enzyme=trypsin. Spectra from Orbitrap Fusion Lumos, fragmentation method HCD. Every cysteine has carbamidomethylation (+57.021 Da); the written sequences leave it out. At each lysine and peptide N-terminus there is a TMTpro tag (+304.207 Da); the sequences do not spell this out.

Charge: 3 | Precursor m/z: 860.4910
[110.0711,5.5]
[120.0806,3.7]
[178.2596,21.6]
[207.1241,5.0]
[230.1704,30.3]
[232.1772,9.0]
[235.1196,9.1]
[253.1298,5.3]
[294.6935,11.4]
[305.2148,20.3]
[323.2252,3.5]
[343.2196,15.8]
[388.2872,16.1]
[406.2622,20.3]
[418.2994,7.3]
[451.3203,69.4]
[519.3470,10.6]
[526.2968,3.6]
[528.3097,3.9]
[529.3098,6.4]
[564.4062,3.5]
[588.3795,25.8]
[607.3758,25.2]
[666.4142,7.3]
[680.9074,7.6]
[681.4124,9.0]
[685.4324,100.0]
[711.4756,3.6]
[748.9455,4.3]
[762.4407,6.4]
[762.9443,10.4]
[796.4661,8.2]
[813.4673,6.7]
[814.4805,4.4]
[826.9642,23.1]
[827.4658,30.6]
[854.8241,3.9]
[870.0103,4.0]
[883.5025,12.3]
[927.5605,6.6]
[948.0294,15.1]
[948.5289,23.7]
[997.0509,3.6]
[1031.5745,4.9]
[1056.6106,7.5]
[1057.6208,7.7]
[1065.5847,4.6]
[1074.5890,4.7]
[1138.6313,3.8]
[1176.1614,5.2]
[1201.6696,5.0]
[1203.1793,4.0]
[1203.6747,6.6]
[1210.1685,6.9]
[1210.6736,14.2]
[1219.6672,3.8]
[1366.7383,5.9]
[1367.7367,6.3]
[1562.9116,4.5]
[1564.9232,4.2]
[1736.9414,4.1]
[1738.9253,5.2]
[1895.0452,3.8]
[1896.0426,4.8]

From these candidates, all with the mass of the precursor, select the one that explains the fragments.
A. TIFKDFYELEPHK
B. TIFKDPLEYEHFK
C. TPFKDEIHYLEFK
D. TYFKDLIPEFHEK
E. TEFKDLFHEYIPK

Answer: A

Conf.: fairly high
Peak annotations: 110.0711 Imm-H; 120.0806 Imm-F; 207.1241 PH-CO internal; 235.1196 PH internal; 294.6935 y2^2+; 305.2148 whole tag; 343.2196 y3^2+; 406.2622 b1; 451.3203 y1; 519.3470 b2; 588.3795 y2; 607.3758 b5^2+; 666.4142 b3; 680.9074 b6^2+; 681.4124 b6^2+ iso1; 685.4324 y3; 762.4407 b7^2+; 762.9443 b7^2+ iso1; 796.4661 y4-H2O; 814.4805 y4; 826.9642 b8^2+; 827.4658 b8^2+ iso1; 854.8241 prec-NH3^3+; 883.5025 b9^2+; 927.5605 y5; 948.0294 b10^2+; 948.5289 y10-H2O^2+; 1056.6106 y6; 1057.6208 y6 iso1; 1219.6672 y7; 1366.7383 y8; 1367.7367 y8 iso1; 1895.0452 b10; 1896.0426 y10-H2O